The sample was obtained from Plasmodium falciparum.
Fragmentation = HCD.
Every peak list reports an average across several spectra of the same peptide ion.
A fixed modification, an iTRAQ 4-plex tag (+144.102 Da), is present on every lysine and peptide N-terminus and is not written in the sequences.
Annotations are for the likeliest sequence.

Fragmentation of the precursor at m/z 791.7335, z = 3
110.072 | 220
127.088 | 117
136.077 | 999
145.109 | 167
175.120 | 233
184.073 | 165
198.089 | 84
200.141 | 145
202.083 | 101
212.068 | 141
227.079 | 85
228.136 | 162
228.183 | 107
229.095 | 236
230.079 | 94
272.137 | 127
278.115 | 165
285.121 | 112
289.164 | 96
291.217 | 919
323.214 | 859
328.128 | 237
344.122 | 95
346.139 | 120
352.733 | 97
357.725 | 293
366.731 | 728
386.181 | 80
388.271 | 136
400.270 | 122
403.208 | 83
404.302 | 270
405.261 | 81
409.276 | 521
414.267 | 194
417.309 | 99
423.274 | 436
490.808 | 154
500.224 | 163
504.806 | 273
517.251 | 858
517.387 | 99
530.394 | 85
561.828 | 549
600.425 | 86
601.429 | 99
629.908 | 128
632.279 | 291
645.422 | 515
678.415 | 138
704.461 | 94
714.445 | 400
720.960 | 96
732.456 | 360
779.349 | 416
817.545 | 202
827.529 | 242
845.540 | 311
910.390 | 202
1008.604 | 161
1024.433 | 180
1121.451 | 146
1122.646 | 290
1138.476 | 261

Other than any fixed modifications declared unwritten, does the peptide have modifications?
Negative.

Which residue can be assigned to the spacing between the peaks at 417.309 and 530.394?
It works out to 113.085, which fits leucine or isoleucine (L/I) (residue mass 113.084).

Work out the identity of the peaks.
y1: 175.12
y2: 289.16
y3: 403.21
y4: 517.25
y5: 632.28
y6: 779.35
y7: 910.39
y8: 1024.43
y9: 1138.48
b1: 417.31
b2: 530.39
b3: 645.42
b3(2+): 323.21
b4: 732.46
b4(2+): 366.73
b5: 845.54
b5(2+): 423.27
b6: 1008.60
b6(2+): 504.81
b7: 1122.65
b7(2+): 561.83
y2-NH3: 272.14
y3-NH3: 386.18
y4-NH3: 500.22
y9-NH3: 1121.45
b4-H2O: 714.45
b4-H2O(2+): 357.73
b5-H2O: 827.53
b5-H2O(2+): 414.27
a4: 704.46
a5: 817.55
int NI-CO: 200.14
int DN-CO: 202.08
int NI: 228.14
int NN: 229.10
int DN: 230.08
int YN: 278.12
int DNN: 344.12
immonium Y: 136.08
intact tag: 145.11

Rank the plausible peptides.
KLDSIYNINNMFDNNNR
Confidence: firm, 99%

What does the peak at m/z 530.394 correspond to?
Peak m/z 530.394 -> b2: the first 2 residues (KL), charge 1+.

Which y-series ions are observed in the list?
y1, y2, y3, y4, y5, y6, y7, y8 and y9.

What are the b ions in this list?
b1, b2, b3, b4, b5, b6 and b7.